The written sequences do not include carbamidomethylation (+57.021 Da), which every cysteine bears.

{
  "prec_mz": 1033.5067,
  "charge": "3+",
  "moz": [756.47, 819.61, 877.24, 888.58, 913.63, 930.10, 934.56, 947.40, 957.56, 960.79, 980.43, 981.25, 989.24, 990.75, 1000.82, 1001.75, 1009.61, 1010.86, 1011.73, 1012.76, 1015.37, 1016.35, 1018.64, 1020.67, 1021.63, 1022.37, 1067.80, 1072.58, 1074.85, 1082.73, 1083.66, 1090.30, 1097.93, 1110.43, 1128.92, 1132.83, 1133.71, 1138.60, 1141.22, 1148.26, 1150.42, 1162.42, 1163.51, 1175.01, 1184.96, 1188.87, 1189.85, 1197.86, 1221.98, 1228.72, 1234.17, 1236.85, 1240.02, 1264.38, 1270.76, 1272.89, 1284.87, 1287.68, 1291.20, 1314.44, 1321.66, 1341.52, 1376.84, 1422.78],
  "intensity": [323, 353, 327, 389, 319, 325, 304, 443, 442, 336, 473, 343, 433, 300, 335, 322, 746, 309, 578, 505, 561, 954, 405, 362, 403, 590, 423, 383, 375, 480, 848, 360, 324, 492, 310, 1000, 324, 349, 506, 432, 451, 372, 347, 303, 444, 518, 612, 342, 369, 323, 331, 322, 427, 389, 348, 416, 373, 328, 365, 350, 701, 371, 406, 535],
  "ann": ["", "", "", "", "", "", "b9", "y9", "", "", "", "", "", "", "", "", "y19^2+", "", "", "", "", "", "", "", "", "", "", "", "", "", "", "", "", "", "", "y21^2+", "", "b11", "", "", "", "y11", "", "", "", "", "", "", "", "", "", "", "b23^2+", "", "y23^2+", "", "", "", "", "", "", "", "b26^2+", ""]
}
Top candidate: SPASDTYIVFGEAKIEDLSQQAQMAAAEK
P(correct): 0.90
Modified residues: none | Molecular formula: C134H212N34O48S | Theoretical neutral mass: 3097.4914 Da | Precursor mass error: +2.2 ppm | Intensity explained: 16%

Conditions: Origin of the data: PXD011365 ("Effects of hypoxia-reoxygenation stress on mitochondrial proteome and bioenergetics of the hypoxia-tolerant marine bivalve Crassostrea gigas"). Sample source (organism): Magallana gigas. The sample: material: gill mitochondria; extract: phosphoprotein-enriched mitochondrial proteins. The digesting enzyme was trypsin. The fragment scans are low resolution (about ±0.5 m/z).